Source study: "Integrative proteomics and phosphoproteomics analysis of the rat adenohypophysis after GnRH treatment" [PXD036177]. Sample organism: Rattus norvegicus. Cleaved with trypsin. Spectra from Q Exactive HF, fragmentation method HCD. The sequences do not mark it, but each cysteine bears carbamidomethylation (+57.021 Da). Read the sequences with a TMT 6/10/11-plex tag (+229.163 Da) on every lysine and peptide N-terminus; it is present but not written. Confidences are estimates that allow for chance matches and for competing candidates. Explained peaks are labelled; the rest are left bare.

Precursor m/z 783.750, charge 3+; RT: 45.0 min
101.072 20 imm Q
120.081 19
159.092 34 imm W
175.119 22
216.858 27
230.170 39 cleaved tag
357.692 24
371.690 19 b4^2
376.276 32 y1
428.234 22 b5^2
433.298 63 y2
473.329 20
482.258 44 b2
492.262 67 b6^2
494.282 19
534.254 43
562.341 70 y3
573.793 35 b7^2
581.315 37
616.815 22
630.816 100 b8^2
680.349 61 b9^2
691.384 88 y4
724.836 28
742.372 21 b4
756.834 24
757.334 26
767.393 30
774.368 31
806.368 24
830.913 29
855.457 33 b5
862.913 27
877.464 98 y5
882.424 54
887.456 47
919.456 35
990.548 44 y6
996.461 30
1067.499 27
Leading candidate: DHPYIQYNVLWEEGK - 99%
Mods: only the fixed ones | Elemental formula: C104[13C]8H163N23[15N]2O30 | Calculated monoisotopic mass: 2348.2207 Da | Share of listed intensity explained: 58% | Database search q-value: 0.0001 | Protein: Symplekin scaffold protein (Sympk, A0A0G2K1E5) | Position in protein: 337-351 | Species: Rattus norvegicus | Observed mass: 2348.228 Da | Order not fixed by the main ion series: D1-H2, P3-Y4
Further peaks fit a co-eluting peptide: TYSWDNAQVILVGNKCDM[Oxidation]EEER, 4+, precursor 783.64. Ions: y1 175.119, b2 494.282, b3 581.315, b4 767.393, b5 882.424, b6 996.461, b7 1067.499